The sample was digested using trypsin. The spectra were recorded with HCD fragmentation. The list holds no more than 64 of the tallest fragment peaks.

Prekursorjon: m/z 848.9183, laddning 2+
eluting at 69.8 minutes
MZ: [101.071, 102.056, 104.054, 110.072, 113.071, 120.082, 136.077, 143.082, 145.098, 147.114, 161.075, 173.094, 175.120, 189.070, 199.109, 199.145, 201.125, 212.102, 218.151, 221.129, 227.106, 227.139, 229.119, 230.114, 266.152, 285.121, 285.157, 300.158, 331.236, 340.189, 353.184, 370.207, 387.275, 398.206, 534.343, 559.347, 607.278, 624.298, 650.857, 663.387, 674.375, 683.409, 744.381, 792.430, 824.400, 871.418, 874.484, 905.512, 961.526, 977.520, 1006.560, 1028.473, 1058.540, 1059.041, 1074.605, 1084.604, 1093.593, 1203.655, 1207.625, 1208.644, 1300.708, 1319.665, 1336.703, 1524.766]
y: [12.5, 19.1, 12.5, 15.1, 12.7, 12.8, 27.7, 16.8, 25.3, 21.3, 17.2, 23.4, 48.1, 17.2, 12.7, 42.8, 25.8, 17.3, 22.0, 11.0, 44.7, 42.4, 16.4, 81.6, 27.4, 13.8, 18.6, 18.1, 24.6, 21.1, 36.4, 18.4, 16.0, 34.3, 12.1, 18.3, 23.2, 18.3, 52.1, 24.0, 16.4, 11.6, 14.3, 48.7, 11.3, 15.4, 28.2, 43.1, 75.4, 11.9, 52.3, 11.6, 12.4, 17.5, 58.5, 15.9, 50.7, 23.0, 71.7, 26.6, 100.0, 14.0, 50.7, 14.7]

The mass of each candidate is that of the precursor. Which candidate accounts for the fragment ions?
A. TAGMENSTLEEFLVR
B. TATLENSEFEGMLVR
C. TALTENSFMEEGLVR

Select A (TAGMENSTLEEFLVR).

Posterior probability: 99%
Ion assignments: {"y1 +R": 175.120, "y3 +LV": 387.275, "y4 +F": 534.343, "y5 +E": 663.387, "y6 +E": 792.430, "y7 +L": 905.512, "y8 +T": 1006.560, "y9 +S": 1093.593, "y10 +N": 1207.625, "b2 +TA": 173.094, "b3 +G": 230.114, "y11-NH3": 1319.665, "b3-H2O": 212.102, "a2": 145.098, "immonium E": 102.056, "immonium M": 104.054, "immonium F": 120.082}